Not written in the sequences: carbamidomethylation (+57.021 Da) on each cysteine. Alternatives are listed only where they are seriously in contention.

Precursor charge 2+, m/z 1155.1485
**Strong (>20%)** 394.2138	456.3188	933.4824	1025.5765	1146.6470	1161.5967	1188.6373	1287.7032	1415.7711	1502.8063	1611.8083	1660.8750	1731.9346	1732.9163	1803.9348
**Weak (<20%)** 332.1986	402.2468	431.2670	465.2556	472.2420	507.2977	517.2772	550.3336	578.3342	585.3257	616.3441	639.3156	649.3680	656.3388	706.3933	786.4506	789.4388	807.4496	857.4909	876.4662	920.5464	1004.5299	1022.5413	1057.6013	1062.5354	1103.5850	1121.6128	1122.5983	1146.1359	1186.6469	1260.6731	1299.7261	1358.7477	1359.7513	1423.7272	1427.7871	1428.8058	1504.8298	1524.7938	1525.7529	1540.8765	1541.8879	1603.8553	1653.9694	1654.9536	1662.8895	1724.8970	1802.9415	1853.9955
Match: LSQNNVLLQLEHISTYPLVK (very likely, 90%)
Precursor error: +1.5 ppm
Bond coverage: 9 of 19
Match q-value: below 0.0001
Protein: carbonic anhydrase (cynT, Q1D328)
Species: Myxococcus xanthus
Neutral mass: 2308.282 Da
Residues whose order the peaks leave open: L1-V6, S14-Y16, P17-K20
Peak annotations: 1502.8063: b13, 456.3188: y4, 1146.6470: prec-17^2, 807.4496: y7, 1541.8879: y13 isotope, 1653.9694: y14, 1299.7261: y11, 1186.6469: y10, 1057.6013: y9, 1540.8765: y13, 656.3388: b6, 789.4388: y7-18, 1427.7871: y12, 1853.9955: b16, 920.5464: y8, 639.3156: b6-17, 1146.1359: prec-18^2
Further peaks fit a co-eluting peptide: FVFLAAGTSGAVYPAAGIVDQVR/2 at m/z 1155.12, with 394.2138: b3, 402.2468: y3, 507.2977: b4, 517.2772: y4, 578.3342: b5, 616.3441: y5, 649.3680: b6, 706.3933: b7, 786.4506: y7, 1025.5765: y10, 1188.6373: y11, 1287.7032: y12, 1358.7477: y13, 1415.7711: y14, 1603.8553: y16, 1660.8750: y17, 1802.9415: y19

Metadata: The sample was sourced from Myxococcus xanthus DK 1622. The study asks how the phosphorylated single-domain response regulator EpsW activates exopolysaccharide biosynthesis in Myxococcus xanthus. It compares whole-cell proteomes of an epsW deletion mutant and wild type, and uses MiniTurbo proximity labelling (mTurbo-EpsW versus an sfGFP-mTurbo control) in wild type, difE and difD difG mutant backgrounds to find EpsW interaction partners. The sample: strain: DK1622 background; material: cells. Proteins were proteolysed with trypsin. Fragment spectra were generated by HCD and measured on Orbitrap Exploris 480.